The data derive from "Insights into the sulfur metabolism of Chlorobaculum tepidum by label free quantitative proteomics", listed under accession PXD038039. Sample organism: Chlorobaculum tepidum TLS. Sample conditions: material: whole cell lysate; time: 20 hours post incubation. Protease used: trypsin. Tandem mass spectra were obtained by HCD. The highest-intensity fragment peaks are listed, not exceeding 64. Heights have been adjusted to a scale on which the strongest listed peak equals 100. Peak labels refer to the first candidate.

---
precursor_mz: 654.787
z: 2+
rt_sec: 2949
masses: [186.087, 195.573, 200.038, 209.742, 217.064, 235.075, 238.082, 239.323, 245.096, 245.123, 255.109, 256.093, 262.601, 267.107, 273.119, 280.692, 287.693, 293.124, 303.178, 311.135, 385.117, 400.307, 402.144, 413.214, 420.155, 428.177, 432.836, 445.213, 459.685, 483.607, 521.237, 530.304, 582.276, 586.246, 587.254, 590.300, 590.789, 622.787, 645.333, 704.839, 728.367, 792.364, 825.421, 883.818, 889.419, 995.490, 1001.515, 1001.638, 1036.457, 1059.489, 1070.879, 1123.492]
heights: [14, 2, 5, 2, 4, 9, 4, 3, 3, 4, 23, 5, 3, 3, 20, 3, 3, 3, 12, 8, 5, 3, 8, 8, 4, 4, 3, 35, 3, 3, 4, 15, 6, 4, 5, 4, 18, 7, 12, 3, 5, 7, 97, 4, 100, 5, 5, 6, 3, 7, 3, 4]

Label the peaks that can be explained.
186.087 -> b2, 217.064 -> internal SM[Oxidation]-H2O, 235.075 -> internal SM[Oxidation], 245.096 -> internal M[Oxidation]P, 245.123 -> a3, 255.109 -> b3-H2O, 256.093 -> b3-NH3, 273.119 -> b3, 303.178 -> y2, 402.144 -> b4-H2O, 413.214 -> y7-CH4SO^2, 420.155 -> b4, 445.213 -> y7^2, 530.304 -> y4, 622.787 -> precursor-CH4SO^2, 645.333 -> y5, 728.367 -> y6-CH4SO, 792.364 -> y6, 825.421 -> y7-CH4SO, 889.419 -> y7, 1036.457 -> y8, 1059.489 -> y9-CH4SO, 1123.492 -> y9

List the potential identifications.
* ANSM[Oxidation]PM[Oxidation]DNIQR [0.99]

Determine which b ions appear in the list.
b2, b3 and b4.

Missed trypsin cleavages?
Missed cleavages: none.